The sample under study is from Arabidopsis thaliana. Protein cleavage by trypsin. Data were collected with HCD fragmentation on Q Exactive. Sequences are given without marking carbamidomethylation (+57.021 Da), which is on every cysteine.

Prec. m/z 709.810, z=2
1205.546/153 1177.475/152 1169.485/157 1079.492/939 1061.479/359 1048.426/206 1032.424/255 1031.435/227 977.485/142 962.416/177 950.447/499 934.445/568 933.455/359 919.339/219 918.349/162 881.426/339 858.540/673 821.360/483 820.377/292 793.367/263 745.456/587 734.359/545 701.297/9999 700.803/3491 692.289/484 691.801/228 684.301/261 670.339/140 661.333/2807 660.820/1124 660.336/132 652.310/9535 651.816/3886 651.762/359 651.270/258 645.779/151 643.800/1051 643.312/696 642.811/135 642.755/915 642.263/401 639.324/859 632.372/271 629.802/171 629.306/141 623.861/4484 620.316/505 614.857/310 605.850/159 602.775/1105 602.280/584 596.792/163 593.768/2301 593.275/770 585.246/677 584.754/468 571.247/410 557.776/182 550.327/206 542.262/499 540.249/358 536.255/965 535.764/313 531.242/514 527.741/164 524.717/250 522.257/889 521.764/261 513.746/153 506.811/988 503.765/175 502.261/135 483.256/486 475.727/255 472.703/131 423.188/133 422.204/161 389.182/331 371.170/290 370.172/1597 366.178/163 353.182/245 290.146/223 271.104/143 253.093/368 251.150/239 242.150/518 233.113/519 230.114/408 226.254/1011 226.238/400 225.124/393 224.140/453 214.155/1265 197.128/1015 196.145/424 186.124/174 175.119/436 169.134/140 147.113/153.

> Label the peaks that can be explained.
233.11 (y2) | 370.17 (y3) | 483.26 (y4) | 620.32 (y5) | 734.36 (y6) | 881.43 (y7) | 1048.43 (y8) | 524.72 (y8^2) | 1177.48 (y9) | 645.78 (y10^2) | 242.15 (b2) | 651.27 (b10^2) | 950.45 (y8-H3PO4) | 475.73 (y8-H3PO4^2) | 1079.49 (y9-H3PO4) | 540.25 (y9-H3PO4^2) | 596.79 (y10-H3PO4^2) | 224.14 (b2-H2O) | 225.12 (b2-NH3) | 353.18 (b3-H2O) | 918.35 (b7-H2O) | 919.34 (b7-NH3) | 1031.44 (b8-H2O) | 1032.42 (b8-NH3) | 1169.49 (b9-NH3) | 584.75 (b9-H2O^2) | 585.25 (b9-NH3^2) | 602.28 (b10-H3PO4^2) | 642.26 (b10-H2O^2) | 642.76 (b10-NH3^2) | 214.16 (a2) | 660.82 (precursor-H3PO4^2) | 700.80 (precursor-H2O^2) | 701.30 (precursor-NH3^2) | 366.18 (internal LHD)

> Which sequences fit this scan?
{"QLES(+79.97)FNHLHDV": "99%"}

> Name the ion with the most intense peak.
mz=701.297; ion=precursor-NH3^2; description=the whole peptide after loss of ammonia

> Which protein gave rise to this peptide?
Cysteine proteinase inhibitor 1 (CYS1, Q945Q1), residues 91 to 101 (not unique: other genes encoding it, 2).

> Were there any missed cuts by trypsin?
Missed sites: 0.